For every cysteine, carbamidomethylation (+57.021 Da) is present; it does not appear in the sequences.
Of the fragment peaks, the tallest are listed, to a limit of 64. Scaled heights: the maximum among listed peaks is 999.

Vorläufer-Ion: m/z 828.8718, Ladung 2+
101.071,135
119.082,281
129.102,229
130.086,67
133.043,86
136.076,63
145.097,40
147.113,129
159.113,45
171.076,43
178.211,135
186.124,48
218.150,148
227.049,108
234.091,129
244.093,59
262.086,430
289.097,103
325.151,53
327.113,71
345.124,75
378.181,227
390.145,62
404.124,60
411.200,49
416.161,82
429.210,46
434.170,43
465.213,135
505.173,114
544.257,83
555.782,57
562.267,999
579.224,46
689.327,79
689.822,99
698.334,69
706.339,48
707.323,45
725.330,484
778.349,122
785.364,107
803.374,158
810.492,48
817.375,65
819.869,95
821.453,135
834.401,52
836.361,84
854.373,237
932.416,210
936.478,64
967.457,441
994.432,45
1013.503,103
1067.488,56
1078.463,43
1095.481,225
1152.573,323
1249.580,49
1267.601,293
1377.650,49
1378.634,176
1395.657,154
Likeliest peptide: not identified

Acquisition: Derived from Borreliella burgdorferi.